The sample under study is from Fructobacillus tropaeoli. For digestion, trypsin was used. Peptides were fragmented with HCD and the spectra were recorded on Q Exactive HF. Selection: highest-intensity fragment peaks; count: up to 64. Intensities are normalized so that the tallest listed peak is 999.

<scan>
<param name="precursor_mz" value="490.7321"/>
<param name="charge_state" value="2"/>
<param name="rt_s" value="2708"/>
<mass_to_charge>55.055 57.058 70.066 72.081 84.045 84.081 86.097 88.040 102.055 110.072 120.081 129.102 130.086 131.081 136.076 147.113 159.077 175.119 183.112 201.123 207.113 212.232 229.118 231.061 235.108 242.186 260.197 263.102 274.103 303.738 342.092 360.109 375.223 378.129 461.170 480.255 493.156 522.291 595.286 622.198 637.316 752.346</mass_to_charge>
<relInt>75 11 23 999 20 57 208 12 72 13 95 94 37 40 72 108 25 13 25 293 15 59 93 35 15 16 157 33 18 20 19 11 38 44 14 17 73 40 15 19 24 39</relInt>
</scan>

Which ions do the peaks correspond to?
y1 147.113 | y2 260.197 | y3 375.223 | y4 522.291 | y5 637.316 | y6 752.346 | b2 229.118 | y1-H2O 129.102 | y1-NH3 130.086 | y2-H2O 242.186 | a2 201.123 | internal DD 231.061 | internal DF-CO 235.108 | internal DF 263.102 | internal DDF 378.129 | internal DDFD 493.156 | imm V 72.081 | imm E-H2O 84.045 | imm K-NH3 84.081 | imm L/I 86.097 | imm D 88.040 | imm E 102.055 | imm F 120.081

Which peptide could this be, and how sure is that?
VEDDFDIK
Assignment confidence: firm, 99%